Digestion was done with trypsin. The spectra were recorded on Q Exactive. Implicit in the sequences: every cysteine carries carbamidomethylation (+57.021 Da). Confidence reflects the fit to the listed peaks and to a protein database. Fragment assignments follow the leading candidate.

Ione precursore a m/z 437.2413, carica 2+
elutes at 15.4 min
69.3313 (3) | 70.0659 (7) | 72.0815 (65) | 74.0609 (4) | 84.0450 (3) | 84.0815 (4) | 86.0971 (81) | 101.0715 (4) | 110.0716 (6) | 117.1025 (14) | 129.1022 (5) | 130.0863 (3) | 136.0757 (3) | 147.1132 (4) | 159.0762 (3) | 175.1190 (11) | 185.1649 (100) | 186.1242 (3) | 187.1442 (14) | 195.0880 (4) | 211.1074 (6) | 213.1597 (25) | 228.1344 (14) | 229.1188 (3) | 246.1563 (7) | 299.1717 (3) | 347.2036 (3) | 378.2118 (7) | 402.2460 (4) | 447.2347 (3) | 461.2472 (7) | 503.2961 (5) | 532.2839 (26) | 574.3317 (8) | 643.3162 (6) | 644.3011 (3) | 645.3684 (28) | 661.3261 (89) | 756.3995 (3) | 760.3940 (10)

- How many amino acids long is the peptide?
  8 residues in total.

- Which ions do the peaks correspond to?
  175.1190 (y(1)+), 246.1563 (y(2)+), 347.2036 (y(3)+), 461.2472 (y(4)+), 532.2839 (y(5)+), 661.3261 (y(6)+), 760.3940 (y(7)+), 213.1597 (b(2)+), 643.3162 (y(6)-H2O+), 644.3011 (y(6)-NH3+), 185.1649 (a(2)+), 211.1074 (internal-VE-H2O), 229.1188 (internal-VE), 72.0815 (immonium V), 74.0609 (immonium T), 84.0450 (immonium E-H2O), 86.0971 (immonium L/I)

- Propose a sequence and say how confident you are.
  1. LVEANTAR (secure, 99%)

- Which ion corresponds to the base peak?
  Assignment for m/z 185.1649: a(2)+, i.e. the first 2 residues (LV), charge 1+, minus CO.